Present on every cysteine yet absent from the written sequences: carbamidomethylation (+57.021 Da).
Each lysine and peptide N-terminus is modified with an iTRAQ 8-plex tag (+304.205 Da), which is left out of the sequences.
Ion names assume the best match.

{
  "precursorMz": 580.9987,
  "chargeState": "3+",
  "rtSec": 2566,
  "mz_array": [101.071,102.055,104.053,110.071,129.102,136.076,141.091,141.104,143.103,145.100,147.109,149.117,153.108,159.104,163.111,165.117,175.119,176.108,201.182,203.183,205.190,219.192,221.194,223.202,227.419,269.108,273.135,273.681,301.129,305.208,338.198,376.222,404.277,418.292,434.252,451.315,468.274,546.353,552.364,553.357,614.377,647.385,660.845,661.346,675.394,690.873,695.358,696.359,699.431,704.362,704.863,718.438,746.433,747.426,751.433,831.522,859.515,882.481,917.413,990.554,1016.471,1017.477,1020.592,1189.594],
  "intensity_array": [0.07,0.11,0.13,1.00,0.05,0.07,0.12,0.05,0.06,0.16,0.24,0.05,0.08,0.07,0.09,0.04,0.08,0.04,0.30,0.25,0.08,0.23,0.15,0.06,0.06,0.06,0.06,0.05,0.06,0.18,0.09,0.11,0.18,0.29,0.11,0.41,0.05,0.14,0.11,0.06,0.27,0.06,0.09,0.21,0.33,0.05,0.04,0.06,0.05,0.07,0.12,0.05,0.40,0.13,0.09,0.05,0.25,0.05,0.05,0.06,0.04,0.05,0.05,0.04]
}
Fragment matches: y1 +K 451.315; y2 +Y 614.377; y3 +H 751.433; y3^2+ 376.222; y4 +M 882.481; b1 +L 418.292; b2 +Q 546.353; b3 +E 675.394; b4 +A 746.433; b5 +L 859.515; b6 +M 990.554; a4 718.438; a5 831.522; internal-MH 269.108; internal-HY-28 273.135; internal-HY 301.129; imm(Q) 101.071; imm(E) 102.055; imm(M) 104.053; imm(H) 110.071; imm(Y) 136.076; whole tag 305.208
Sequence: LQEALMHYK (0.99)
Modifications: only the fixed ones
Elemental formula: C65[13C]14H129N19[15N]2O20S
Monoisotopic mass: 1739.9854 Da
Mass error: -6.4 ppm
Intensity explained: 51%
Bond coverage: 8 of 8
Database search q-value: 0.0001
Organism: Capra hircus

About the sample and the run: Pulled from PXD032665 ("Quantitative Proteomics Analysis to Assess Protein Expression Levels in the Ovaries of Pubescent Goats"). Sample organism: Capra hircus. Recorded for this sample: strain: Anhui white goat; material: ovary; itraq mix: prepubertal and pubertal ovaries. Cleaved with trypsin. The instrument used was Q Exactive HF.